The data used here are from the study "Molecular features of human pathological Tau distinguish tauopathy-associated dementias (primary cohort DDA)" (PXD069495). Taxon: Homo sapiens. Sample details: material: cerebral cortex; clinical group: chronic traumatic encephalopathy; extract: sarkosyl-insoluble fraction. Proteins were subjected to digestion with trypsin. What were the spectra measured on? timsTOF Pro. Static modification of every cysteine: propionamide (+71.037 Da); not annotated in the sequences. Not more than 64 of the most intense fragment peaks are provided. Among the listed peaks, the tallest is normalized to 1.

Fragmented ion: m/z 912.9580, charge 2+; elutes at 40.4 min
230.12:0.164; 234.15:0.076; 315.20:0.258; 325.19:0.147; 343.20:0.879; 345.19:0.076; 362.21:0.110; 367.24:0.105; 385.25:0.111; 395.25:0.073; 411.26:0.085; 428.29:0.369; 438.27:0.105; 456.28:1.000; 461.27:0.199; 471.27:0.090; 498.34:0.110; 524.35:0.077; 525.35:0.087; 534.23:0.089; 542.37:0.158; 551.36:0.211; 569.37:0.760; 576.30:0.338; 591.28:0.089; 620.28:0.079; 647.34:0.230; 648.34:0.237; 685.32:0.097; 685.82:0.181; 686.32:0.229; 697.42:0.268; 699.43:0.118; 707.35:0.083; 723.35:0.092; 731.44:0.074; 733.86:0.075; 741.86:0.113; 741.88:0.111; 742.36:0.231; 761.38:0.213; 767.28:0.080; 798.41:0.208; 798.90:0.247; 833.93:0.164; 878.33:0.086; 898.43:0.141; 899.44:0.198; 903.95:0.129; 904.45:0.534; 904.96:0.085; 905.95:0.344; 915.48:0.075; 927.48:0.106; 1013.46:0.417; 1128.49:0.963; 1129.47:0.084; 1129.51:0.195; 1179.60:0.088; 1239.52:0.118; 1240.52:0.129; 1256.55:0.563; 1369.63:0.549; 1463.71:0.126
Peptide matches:
  SAALLLQN[Deamidated]DHNADVQSK, probability 99%
PTMs: deamidation on N8 | Calculated mass: 1823.9014 Da | Cleavages seen: 14 of 16 | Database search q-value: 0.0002 | Protein: Ankyrin-2 (ANK2, Q01484) | Position in protein: 207-223 | Order taken from the database: S1-A2, S16-K17
Identified fragments: 230.12: b(3) | 234.15: y(2) | 315.20: a(4) | 325.19: b(4)-H2O | 343.20: b(4) | 362.21: y(3) | 438.27: b(5)-H2O | 456.28: b(5) | 461.27: y(4) | 551.36: b(6)-H2O | 569.37: b(6) | 576.30: y(5) | 620.28: y(11)-NH3^2+ | 647.34: y(6) | 685.32: y(12)^2+ | 697.42: b(7) | 723.35: b(14)-H2O^2+ | 741.86: y(13)^2+ | 761.38: y(7) | 798.41: y(14)^2+ | 833.93: y(15)^2+ | 898.43: y(8) | 903.95: precursor-H2O^2+ | 904.45: precursor-NH3^2+ | 927.48: b(9) | 1013.46: y(9) | 1128.49: y(10) | 1239.52: y(11)-NH3 | 1240.52: y(11)-NH3 13C | 1256.55: y(11) | 1369.63: y(12) | 1463.71: b(14)